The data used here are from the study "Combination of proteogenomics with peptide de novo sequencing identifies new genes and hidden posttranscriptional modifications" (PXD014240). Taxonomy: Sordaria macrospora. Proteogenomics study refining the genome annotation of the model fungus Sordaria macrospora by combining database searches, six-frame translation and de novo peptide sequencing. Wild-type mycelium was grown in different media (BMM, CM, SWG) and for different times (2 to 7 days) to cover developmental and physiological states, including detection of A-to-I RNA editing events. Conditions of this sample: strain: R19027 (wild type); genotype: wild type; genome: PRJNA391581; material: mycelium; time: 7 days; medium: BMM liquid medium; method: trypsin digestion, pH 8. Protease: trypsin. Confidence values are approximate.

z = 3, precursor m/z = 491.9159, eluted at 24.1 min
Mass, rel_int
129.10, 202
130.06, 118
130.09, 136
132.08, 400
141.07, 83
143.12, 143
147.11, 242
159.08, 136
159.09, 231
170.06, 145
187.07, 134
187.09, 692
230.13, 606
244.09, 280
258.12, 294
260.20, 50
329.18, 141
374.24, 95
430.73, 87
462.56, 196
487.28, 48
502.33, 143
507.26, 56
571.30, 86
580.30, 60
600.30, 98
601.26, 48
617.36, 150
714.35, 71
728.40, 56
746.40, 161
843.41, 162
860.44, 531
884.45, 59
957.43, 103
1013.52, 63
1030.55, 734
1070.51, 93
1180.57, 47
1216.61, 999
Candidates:
- AWGEGLNEDKNIK, 99%
Mods: none
Elemental formula: C64H100N18O22
Calculated monoisotopic mass: 1472.7260 Da
Precursor mass error: -0.1 ppm
Intensity explained: 71%
Backbone bonds with an ion: 10 of 12
Measured neutral mass: 1472.726 Da
Order taken from the database: A1-W2, G5-L6
Identified fragments: [(129.10, "y1-H2O+"), (130.09, "y1-NH3+"), (147.11, "y1+"), (159.08, "internal GE-CO"), (159.09, "W immonium"), (187.07, "internal GE"), (230.13, "a2+"), (244.09, "internal NE"), (258.12, "b2+"), (260.20, "y2+"), (374.24, "y3+"), (430.73, "y7++"), (502.33, "y4+"), (507.26, "y9-NH3++"), (571.30, "y10-H2O++"), (580.30, "y10++"), (600.30, "y11-NH3++"), (617.36, "y5+"), (728.40, "y6-H2O+"), (746.40, "y6+"), (843.41, "y7-NH3+"), (860.44, "y7+"), (1013.52, "y9-NH3+"), (1030.55, "y9+"), (1216.61, "y11+")]